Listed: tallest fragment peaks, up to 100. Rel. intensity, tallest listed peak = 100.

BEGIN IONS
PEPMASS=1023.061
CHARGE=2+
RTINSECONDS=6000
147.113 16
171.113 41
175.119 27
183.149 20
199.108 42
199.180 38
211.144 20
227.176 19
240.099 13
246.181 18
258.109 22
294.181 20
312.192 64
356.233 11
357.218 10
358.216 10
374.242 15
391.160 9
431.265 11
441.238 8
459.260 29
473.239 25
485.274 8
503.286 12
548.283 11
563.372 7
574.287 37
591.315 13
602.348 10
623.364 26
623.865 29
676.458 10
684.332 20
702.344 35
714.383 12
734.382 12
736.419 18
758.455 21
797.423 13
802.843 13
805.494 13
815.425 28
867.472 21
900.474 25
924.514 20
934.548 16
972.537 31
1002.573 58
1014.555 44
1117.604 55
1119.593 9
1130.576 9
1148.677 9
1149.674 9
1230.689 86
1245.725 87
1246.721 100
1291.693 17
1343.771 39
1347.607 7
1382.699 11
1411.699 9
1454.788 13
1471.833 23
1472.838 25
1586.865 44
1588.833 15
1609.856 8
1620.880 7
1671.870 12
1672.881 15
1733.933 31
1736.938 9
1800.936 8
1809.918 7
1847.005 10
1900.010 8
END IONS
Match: TPLFDQIIDMLRVEQVK
Assignment confidence: very strong, 99%
Share of listed intensity explained: 69% | Cleavages seen: 15 of 16 | Order not fixed by the main ion series: M10-L11
Assigned peaks:
- 147.113: y1
- 246.181: y2
- 374.242: y3
- 503.286: y4
- 602.348: y5
- 758.455: y6
- 1002.573: y8
- 1117.604: y9
- 1230.689: y10
- 1343.771: y11
- 1471.833: y12
- 736.419: y12++
- 1586.865: y13
- 1733.933: y14
- 867.472: y14++
- 1847.005: y15
- 972.537: y16++
- 199.108: b2
- 312.192: b3
- 459.260: b4
- 574.287: b5
- 702.344: b6
- 815.425: b7
- 1671.870: b14
- 900.474: b15++
- 357.218: y3-NH3
- 485.274: y4-H2O
- 1454.788: y12-NH3
- 294.181: b3-H2O
- 684.332: b6-H2O
- 797.423: b7-H2O
- 171.113: a2
- 431.265: a4
- 1014.555: precursor-NH3++
- 183.149: int. PL-CO
- 199.180: int. II-CO
- 211.144: int. PL
- 227.176: int. II
- 240.099: int. EQ-H2O
- 258.109: int. EQ
- 358.216: int. PLF
- 391.160: int. FDQ
- 473.239: int. PLFD
- 714.383: int. PLFDQI
- 1472.838: y12 isotope
- 1672.881: b14 isotope

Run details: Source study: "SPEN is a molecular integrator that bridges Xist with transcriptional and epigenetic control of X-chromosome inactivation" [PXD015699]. The specimen is from Mus musculus. Recorded for this sample: material: nuclear extract; extract: GFP-trap immunoprecipitate. Protease used: trypsin. The measurements used Q Exactive HF-X as the mass spectrometer and HCD for fragmentation.